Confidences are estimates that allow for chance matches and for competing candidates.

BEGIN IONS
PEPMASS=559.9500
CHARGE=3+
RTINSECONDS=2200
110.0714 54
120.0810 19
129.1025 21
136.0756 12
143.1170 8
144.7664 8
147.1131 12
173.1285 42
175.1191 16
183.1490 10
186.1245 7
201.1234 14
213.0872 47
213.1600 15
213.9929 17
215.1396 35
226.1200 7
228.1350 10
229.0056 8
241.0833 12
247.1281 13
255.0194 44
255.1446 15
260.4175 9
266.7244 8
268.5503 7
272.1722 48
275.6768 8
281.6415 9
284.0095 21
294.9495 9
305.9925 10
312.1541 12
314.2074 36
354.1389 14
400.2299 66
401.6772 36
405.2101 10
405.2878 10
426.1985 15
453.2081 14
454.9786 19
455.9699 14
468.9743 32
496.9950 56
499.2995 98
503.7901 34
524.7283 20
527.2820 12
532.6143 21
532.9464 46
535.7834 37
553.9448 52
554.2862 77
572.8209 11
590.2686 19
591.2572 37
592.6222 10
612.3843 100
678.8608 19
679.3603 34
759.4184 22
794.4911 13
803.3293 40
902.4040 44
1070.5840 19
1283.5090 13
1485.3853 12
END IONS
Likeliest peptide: QENVHPDVM(ox)LVQPR
How sure: 0.99
Not ruled out: none
Mods: oxidation on M9
Molecular formula: C71H116N22O23S
Source protein: Importin subunit beta-1 (KPNB1, Q14974)
Order taken from the database: Q1-H5, P6-V8
Assignments:
y5: 612.3843
y4: 499.2995
y3: 400.2299
imm. H: 110.0714
prec-H2O+++: 553.9448
y2: 272.1722
int PD: 213.0872
b8-NH3: 902.4040
b7-NH3: 803.3293
y9++: 535.7834
b5-NH3: 591.2572
b7-H2O++: 401.6772
y9-CH4SO++: 503.7901
y6: 759.4184
b9-H2O++: 524.7283
y1: 175.1191
y2-NH3: 255.1446
int LV: 213.1600
b4-H2O: 453.2081
b3-H2O: 354.1389
y7-CH4SO: 794.4911
b2-NH3: 241.0833
int PDV: 312.1541
int VQ: 228.1350
int QP: 226.1200

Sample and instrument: The material is from Homo sapiens. MS2 fragmentation method: HCD.